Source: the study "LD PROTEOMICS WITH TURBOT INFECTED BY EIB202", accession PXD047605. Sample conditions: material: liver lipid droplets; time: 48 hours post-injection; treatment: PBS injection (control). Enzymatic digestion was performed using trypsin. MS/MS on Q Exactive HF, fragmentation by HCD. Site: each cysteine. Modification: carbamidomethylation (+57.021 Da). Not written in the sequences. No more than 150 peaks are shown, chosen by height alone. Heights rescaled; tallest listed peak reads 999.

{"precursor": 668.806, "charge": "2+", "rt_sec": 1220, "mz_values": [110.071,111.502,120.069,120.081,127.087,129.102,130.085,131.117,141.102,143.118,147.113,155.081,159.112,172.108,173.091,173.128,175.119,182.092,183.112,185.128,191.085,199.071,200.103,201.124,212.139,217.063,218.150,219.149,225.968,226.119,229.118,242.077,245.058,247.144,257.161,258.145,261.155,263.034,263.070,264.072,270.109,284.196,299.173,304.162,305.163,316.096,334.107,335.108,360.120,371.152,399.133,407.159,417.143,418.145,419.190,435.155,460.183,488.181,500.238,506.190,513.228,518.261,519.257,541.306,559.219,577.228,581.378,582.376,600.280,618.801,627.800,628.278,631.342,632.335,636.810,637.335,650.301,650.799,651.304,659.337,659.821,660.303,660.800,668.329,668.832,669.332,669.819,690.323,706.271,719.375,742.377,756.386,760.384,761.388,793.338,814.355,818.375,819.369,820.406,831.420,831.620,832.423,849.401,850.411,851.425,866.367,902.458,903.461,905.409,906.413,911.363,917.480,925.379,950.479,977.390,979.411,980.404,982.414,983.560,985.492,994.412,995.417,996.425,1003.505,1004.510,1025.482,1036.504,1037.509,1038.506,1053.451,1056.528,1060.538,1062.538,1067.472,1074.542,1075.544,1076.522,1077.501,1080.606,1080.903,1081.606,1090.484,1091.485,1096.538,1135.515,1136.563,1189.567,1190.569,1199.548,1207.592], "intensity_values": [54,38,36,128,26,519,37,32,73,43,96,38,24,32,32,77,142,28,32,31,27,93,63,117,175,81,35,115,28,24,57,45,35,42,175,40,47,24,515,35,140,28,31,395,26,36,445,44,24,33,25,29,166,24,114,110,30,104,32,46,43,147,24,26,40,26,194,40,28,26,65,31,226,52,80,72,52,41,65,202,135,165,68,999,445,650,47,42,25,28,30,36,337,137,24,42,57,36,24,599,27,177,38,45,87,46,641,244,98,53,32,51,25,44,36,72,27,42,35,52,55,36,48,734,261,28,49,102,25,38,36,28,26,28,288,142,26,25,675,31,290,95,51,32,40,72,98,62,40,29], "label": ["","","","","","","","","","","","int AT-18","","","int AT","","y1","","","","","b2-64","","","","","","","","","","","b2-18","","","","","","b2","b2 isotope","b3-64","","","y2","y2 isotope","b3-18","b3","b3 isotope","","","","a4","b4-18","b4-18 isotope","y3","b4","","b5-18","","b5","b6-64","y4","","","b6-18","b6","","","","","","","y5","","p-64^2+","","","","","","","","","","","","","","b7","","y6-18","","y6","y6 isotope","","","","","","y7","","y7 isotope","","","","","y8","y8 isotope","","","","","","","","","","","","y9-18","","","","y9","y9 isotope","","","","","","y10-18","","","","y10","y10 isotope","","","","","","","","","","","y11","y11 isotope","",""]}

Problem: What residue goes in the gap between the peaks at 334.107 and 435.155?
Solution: Difference 101.048, in line with threonine (T) (residue mass 101.048).

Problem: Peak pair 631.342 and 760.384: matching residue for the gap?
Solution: The step is 129.042; glutamate (E) has residue mass 129.043 and matches it.

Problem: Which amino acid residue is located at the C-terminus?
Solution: Arginine (R)

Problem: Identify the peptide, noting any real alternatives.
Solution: M[Oxidation]DATAAELVDER (99%)